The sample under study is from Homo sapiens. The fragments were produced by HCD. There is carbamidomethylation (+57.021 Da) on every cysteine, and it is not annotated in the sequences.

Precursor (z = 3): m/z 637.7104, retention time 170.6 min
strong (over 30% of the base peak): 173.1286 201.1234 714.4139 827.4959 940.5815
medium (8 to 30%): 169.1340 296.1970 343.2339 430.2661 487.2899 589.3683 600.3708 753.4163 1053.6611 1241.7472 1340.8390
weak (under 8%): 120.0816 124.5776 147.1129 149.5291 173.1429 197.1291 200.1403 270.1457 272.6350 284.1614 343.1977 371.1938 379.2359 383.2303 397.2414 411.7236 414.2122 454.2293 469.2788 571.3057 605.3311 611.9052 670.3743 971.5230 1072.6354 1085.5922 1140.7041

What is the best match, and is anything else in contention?
SISSPVVTSLLINLGSPVK (confidence 0.99)

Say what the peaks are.
147.1129: y1 | 169.1340: PV-CO internal | 173.1286: a2 | 197.1291: PV internal | 201.1234: b2 | 270.1457: b3-H2O | 284.1614: SPV internal | 296.1970: PVV internal | 343.2339: y3 | 371.1938: SSPV internal | 383.2303: SPVV internal | 397.2414: PVVT internal | 430.2661: y4 | 454.2293: b5-H2O | 469.2788: y5-H2O | 487.2899: y5 | 571.3057: b6 | 600.3708: y6 | 670.3743: b7 | 714.4139: y7 | 753.4163: b8-H2O | 827.4959: y8 | 940.5815: y9 | 1053.6611: y10 | 1140.7041: y11 | 1241.7472: y12

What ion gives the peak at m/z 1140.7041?
m/z 1140.7041 is due to y11, that is, the last 11 residues (SLLINLGSPVK), charge 1+.

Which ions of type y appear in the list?
y1, y3, y4, y5, y6, y7, y8, y9, y10, y11 and y12.

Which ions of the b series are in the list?
b2, b6 and b7.

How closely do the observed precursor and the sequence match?
Computed m/z 637.7102, giving +0.3 ppm error.